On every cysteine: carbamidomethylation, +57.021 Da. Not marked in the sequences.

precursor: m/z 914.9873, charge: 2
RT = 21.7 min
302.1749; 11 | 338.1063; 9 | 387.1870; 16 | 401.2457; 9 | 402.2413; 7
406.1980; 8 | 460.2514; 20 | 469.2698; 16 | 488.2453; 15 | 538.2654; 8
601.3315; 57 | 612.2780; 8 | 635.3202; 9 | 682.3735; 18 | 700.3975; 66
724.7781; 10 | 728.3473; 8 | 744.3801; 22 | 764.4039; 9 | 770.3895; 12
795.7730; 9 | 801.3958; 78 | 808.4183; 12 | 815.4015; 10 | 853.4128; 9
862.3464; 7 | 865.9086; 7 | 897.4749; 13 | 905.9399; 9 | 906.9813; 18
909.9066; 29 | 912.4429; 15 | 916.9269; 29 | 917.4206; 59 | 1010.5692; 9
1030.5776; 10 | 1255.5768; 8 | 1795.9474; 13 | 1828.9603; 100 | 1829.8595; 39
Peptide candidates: {"LTSWIVSQIGPEIEEK": 0.90}
PTMs: none
Calculated monoisotopic mass: 1827.9618 Da
Mass error: -1.0 ppm
Matched intensity: 51%
Bond coverage: 6 of 15
Observed mass: 1827.960 Da
Residues whose order the peaks leave open: L1-S3, S7-I9, P11-K16
What each peak is: 302.1749: b3, 387.1870: y3-18, 460.2514: a4, 488.2453: b4, 601.3315: b5, 700.3975: b6, 744.3801: y6, 764.4039: y13^2+, 801.3958: y7, 897.4749: b8-18, 1010.5692: b9-18, 1828.9603: p

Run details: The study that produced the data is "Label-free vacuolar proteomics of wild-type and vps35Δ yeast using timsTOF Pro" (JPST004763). Sampled organism(s): Saccharomyces cerevisiae. Conditions of this sample: strain: BY4741; material: isolated vacuoles; genotype: vps35 deletion; time: stationary phase. Proteolytic enzyme: trypsin. The measurements were made on timsTOF Pro.